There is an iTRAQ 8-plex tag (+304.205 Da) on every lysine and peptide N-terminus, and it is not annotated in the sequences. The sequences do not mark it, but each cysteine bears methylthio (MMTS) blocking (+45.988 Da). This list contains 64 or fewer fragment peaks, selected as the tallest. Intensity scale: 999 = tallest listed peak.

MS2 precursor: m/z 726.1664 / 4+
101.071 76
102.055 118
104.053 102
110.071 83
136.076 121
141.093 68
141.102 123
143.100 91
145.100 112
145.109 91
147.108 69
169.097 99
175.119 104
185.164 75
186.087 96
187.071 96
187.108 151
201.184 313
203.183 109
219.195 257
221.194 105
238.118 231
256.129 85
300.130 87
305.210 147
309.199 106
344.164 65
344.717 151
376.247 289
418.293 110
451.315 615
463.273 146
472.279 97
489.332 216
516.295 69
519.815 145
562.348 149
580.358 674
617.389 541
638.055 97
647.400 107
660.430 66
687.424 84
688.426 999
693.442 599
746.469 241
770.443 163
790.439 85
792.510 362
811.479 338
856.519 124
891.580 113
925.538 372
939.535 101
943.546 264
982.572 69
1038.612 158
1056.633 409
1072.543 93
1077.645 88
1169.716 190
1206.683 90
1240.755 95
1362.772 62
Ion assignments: 451.315 is y1 +K; 580.358 is y2 +E; 693.442 is y3 +I; 792.510 is y4 +V; 891.580 is y5 +V; 1077.645 is y7 +GE; 1206.683 is y8 +E; 1362.772 is y10 +GV; 376.247 is b1 +A; 489.332 is b2 +L; 617.389 is b3 +Q; 688.426 is b4 +A; 856.519 is b6 +PA; 943.546 is b7 +S; 1056.633 is b8 +L; 1169.716 is b9 +I; 1240.755 is b10 +A; 562.348 is y2-H2O; 925.538 is b7-H2O; 1038.612 is b8-H2O; 660.430 is a4; 141.102 is AP-CO internal; 169.097 is AP internal; 186.087 is AN internal; 187.071 is EG internal; 238.118 is PAS-H2O internal; 256.129 is PAS internal; 300.130 is ANN internal; 101.071 is imm. Q; 102.055 is imm. E; 305.210 is whole tag
Candidate: ALQAPASLIANNAGVEGEVVIEK
Confidence: 99%
Not ruled out: none found
PTMs: only the fixed ones | Mass error: -2.3 ppm | Cleavages seen: 17 of 22 | Measured neutral mass: 2900.636 Da

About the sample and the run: The sample analysed here came from Triticum aestivum. Sample details: strain: near-isogenic line pair qDSI.4B.1-8; material: flag leaf; time: 7 days after anthesis; fraction: 8. Peptides were produced with trypsin as the protease. MS instrument: Q Exactive HF.